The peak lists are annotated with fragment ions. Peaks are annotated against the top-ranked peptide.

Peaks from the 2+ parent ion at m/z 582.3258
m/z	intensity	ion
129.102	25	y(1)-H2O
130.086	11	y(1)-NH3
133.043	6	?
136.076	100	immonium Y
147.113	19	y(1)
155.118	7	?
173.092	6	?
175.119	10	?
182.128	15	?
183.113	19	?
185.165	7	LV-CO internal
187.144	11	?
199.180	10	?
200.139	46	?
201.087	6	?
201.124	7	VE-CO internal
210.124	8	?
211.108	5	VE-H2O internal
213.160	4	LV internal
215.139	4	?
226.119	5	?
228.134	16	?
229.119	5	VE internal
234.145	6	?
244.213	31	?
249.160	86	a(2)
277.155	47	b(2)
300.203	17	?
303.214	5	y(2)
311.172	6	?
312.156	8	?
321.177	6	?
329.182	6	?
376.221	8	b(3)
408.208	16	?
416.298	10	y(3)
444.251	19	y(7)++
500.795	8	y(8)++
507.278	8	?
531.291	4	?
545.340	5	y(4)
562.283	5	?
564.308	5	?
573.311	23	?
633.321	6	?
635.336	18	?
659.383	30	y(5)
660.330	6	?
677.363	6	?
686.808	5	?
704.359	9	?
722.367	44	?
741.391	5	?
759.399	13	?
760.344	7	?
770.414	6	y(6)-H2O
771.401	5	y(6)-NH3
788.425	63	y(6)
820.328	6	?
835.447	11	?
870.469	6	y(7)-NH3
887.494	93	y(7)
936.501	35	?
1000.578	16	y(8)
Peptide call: YLVENEIRK (confidence 0.99)
Monoisotopic mass: 1162.6346 Da; Mass error: +2.1 ppm; Matched intensity: 55%; From protein: Xaa-Pro dipeptidase (EHI_010070, C4M0S1); Organism: Entamoeba histolytica; Residues the ladder does not order: none
Probable co-eluting peptide: QVTLSGAVSSSK/2 at m/z 582.32, with b(2) (228.13); y(2) (234.15); y(3) (321.18); b(3) (329.18); y(4) (408.21); y(5) (507.28); y(7) (635.34); y(8) (722.37); y(9) (835.45); y(10) (936.50)

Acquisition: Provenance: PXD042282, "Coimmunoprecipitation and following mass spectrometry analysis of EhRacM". The sample was sourced from Entamoeba histolytica HM-1:IMSS. Sample conditions: strain: HM-1:IMSS; material: trophozoites; genotype: empty vector (pEhEx-HA mock); treatment: DSP crosslinking; medium: BIS medium; extract: anti-HA co-immunoprecipitation eluate. Cleaved with trypsin. For these measurements the instrument was Orbitrap Fusion Lumos.